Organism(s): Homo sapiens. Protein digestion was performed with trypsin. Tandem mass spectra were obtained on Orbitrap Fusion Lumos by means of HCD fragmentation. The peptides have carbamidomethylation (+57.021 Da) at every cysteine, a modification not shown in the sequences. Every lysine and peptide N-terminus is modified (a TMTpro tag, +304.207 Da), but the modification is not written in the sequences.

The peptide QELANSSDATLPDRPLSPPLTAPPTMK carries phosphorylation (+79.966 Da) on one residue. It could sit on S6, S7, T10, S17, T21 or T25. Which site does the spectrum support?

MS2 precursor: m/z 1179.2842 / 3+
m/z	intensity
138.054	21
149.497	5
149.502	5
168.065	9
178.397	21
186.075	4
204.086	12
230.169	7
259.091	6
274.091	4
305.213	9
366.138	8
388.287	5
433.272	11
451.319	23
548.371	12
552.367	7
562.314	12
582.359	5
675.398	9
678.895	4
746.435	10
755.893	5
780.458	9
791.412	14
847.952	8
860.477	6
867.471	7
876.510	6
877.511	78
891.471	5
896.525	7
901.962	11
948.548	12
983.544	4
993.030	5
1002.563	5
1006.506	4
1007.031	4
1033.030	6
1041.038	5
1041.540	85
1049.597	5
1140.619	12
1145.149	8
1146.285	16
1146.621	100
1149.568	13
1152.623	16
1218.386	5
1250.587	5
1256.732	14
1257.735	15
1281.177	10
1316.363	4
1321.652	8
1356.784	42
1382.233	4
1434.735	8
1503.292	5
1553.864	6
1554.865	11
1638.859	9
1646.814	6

Localized to S17: QELANSSDATLPDRPLS[Phospho]PPLTAPPTMK. y10 2+ at 678.895, y7 at 1049.597 and y10 at 1356.784 can be matched with the modification on S17, but not with it on T21. The evidence from y13 2+ at 867.471, b14 2+ at 901.962 and b11 at 1434.735 fits S17 and not T10. Fits S17, not T25: y5 at 877.511, y6 at 948.548 and y10 at 1356.784.

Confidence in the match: almost certain, 99%
Matched peaks:
m/z 305.213: whole tag
m/z 433.272: b1
m/z 451.319: y1
m/z 562.314: b2
m/z 582.359: y2
m/z 675.398: b3
m/z 678.895: y10 2+
m/z 746.435: b4
m/z 780.458: y4
m/z 860.477: b5
m/z 867.471: y13 2+
m/z 877.511: y5
m/z 896.525: y14-H3PO4 2+
m/z 901.962: b14 2+
m/z 948.548: y6
m/z 1002.563: y16-H3PO4 2+
m/z 1007.031: b16 2+
m/z 1041.540: b17-H3PO4 2+
m/z 1049.597: y7
m/z 1145.149: y19-H3PO4 2+
m/z 1146.621: precursor-H3PO4 3+
m/z 1149.568: b8
m/z 1281.177: b22-H3PO4 2+
m/z 1321.652: b10
m/z 1356.784: y10
m/z 1382.233: y24-H3PO4 2+
m/z 1434.735: b11
m/z 1503.292: y26-H3PO4 2+
m/z 1646.814: b13